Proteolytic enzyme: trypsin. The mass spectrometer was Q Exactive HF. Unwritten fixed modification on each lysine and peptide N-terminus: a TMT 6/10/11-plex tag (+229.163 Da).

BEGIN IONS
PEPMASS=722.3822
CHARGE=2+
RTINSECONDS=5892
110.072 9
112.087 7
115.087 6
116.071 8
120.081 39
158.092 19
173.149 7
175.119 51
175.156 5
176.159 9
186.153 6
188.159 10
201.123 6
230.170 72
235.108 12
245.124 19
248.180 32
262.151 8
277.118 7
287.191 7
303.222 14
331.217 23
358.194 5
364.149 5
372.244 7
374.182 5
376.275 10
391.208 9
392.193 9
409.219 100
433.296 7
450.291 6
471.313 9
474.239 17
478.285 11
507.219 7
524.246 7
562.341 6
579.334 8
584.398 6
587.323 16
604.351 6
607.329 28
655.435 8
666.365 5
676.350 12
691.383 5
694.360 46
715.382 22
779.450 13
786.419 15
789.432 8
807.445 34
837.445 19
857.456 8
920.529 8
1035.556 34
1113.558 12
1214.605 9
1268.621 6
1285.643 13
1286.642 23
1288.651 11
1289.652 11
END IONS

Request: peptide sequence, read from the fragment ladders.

The precursor, m/z 722.3822 with charge state 2+, has neutral mass 1442.750 Da.

Here is the y series, read from the C-terminus and starting from water plus a proton (19.018):
y1 175.119: +156.101 = R
y2 262.151: +87.032 = S
y3 409.219: +147.068 = F
y4 524.246: +115.027 = D
y(n) 837.445: +313.199 = a gap of unknown composition
y(n) 1113.558: +276.113 = possibly E + F (order not shown)
Beyond the last y ion, up to the whole peptide (MH+): 330.20 = T with the terminal +229.16

The b ions, taken from the N-terminus, build up from a proton (1.007):
b1 331.217: +330.210 = T with the terminal +229.16
b2 478.285: +147.068 = F
b3 607.329: +129.044 = E
b4 694.360: +87.031 = S
b5 807.445: +113.085 = L/I
b6 920.529: +113.084 = L/I
b7 1035.556: +115.027 = D
How far from the last b ion to MH+ minus water? 390.19 = a gap of unknown composition

Peptide: TFESLIDFSR | calculated mass: 1442.761 Da. Caveat: nothing in these steps tells L from I.

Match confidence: almost certain
Identified fragments:
112.087: imm R-17
120.081: imm F
158.092: y1-17
175.119: y1
201.123: int(SL)
230.170: cleaved tag
235.108: int(FS)
245.124: y2-17
262.151: y2
277.118: int(FE)
303.222: a1
331.217: b1
364.149: int(FES)
391.208: y3-18
392.193: y3-17
409.219: y3
450.291: a2
478.285: b2
507.219: y4-17
524.246: y4
579.334: a3
607.329: b3
666.365: a4
676.350: b4-18
694.360: b4
779.450: a5
789.432: b5-18
807.445: b5
837.445: y7
920.529: b6
1035.556: b7
1113.558: y9